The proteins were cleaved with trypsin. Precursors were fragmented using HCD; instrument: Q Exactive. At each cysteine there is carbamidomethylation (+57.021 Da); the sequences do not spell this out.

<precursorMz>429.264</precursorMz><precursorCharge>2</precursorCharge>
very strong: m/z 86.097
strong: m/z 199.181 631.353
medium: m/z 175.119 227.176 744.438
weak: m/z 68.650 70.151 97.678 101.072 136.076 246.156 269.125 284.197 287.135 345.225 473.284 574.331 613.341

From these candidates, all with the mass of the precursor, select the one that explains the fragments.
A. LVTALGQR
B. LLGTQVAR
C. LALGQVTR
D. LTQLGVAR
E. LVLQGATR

Choice B (LLGTQVAR). Ion types: b and y; matched: 3 for A, 9 for B, 2 for C, 4 for D and 2 for E.

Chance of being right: 99%
Fragment matches: 175.119: y1 | 246.156: y2 | 345.225: y3 | 473.284: y4 | 574.331: y5 | 631.353: y6 | 744.438: y7 | 227.176: b2 | 284.197: b3 | 613.341: y6-H2O | 199.181: a2 | 269.125: int(GTQ-H2O) | 287.135: int(GTQ) | 86.097: imm. L/I | 101.072: imm. Q